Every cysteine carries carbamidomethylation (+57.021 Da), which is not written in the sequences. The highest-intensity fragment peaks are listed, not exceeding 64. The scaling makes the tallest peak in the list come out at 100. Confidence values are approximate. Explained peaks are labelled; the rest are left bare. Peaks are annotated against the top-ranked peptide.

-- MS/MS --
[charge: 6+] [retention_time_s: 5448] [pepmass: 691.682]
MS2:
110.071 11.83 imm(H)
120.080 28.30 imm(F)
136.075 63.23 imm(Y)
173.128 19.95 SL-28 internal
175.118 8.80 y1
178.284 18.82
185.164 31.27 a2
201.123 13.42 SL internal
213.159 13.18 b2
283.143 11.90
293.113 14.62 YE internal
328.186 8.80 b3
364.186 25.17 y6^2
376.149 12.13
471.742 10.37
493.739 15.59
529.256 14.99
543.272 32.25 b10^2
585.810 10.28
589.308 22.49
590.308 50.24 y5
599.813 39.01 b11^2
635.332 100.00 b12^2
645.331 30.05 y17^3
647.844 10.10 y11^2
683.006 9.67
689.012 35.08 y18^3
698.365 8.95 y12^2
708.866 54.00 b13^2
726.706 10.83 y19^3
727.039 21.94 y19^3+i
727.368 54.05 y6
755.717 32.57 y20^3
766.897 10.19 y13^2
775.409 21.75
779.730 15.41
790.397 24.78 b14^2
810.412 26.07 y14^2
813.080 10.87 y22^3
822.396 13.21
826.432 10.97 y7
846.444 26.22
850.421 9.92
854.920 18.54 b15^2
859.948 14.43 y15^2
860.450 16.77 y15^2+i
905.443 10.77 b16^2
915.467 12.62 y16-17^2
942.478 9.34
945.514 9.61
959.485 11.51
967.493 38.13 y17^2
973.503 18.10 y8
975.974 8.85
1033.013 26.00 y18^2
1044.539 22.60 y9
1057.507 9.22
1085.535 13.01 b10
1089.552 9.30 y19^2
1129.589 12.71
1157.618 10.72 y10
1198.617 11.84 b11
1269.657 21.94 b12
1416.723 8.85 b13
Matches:
* VLDPSHHDIALAFYETASLMSQVSHTHLAFVHGVCVR (confidence 99%)
PTMs: only the fixed ones | Calculated monoisotopic mass: 4144.0411 Da | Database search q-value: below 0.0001 | Source protein: Non-receptor tyrosine-protein kinase TYK2 (TYK2, P29597) | Taxon: Homo sapiens | Neutral mass: 4144.048 Da

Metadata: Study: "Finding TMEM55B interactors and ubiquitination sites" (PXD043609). Source species: Homo sapiens. Recorded for this sample: strain: U2OS; material: cells; genotype: overexpression of TMEM55B-GFP; extract: GFP immunoprecipitation, gel bands. Digestion was done with trypsin. Instrument used: Orbitrap Fusion Lumos. Fragmentation used: HCD.